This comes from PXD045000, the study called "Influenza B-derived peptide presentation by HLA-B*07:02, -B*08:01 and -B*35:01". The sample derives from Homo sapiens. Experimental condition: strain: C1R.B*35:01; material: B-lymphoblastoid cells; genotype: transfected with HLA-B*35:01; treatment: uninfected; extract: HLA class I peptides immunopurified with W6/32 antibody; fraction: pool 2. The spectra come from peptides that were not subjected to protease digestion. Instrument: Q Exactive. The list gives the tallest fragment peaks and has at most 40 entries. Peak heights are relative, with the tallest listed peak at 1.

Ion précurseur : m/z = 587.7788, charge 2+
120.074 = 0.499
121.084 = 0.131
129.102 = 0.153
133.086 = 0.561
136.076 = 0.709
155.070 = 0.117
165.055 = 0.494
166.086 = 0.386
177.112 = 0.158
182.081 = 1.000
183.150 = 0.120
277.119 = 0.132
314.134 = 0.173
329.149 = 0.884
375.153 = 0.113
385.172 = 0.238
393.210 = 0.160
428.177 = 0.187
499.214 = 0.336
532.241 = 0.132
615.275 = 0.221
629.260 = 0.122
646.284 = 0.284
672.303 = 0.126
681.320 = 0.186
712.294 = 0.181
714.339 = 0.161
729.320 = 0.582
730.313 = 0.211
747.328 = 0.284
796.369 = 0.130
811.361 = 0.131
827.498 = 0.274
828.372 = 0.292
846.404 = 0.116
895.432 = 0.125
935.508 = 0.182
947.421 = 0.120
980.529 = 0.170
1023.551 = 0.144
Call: NPTDAFTVFY
Certainty: very high, 99%
Mods: none
Molecular formula: C56H75N11O17
Error: +7.5 ppm
Share of listed intensity explained: 47%
Protein's organism: Homo sapiens
Annotation:
- 182.08: y(1)
- 329.15: y(2)
- 428.18: b(4)
- 499.21: b(5)
- 646.28: b(6)
- 747.33: b(7)
- 846.40: b(8)
- 629.26: b(6)-NH3
- 729.32: b(7)-H2O
- 314.13: int PTD
- 385.17: int PTDA
- 532.24: int PTDAF
- 136.08: imm(Y)